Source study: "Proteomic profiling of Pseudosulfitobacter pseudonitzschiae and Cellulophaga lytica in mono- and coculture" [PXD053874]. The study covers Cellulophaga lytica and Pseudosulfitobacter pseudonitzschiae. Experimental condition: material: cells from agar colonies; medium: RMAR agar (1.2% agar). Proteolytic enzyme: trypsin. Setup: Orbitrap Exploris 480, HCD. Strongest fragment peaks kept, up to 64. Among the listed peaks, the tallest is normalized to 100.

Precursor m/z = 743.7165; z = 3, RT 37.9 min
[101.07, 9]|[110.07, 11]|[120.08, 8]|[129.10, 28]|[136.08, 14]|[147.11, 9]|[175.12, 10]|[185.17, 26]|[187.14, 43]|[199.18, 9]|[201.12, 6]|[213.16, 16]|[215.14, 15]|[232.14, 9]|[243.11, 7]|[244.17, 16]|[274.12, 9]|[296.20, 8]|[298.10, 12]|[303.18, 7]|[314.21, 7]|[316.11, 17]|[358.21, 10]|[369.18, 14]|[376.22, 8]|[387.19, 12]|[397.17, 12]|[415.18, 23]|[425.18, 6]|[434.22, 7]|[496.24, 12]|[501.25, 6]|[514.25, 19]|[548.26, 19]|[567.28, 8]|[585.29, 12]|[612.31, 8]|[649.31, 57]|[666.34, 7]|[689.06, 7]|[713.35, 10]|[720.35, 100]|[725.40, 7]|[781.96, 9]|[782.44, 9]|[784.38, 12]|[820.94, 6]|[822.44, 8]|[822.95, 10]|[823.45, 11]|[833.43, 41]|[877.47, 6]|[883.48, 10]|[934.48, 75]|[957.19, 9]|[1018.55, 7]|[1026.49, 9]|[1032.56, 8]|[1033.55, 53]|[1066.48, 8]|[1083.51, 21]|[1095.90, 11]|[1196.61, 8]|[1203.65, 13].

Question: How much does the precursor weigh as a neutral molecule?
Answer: 2228.128 Da = 3 × (m/z − 1.00728).

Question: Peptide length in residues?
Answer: It contains 23 residues.

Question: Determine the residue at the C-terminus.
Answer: Arginine, i.e. R.

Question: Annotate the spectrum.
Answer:
y1	175.12
y2	232.14
y3	303.18
y4	434.22
y5	548.26
y6	649.31
y7	720.35
y8	833.43
y9	934.48
y10	1033.55
y12	1203.65
b3	316.11
b4	415.18
b5	514.25
b6	585.29
b7	713.35
b8	784.38
b11	1026.49
b12	1083.51
b3-H2O	298.10
b4-H2O	397.17
b5-H2O	496.24
b6-H2O	567.28
b12-NH3	1066.48
IV-CO internal	185.17
TI-CO internal	187.14
VT internal	201.12
IV internal	213.16
TI internal	215.14
AGN internal	243.11
IVT-H2O internal	296.20
IVT internal	314.21
imm. Q	101.07

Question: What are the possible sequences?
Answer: EADVVAQAGNAGIVTIATNMAGR, very high, 99%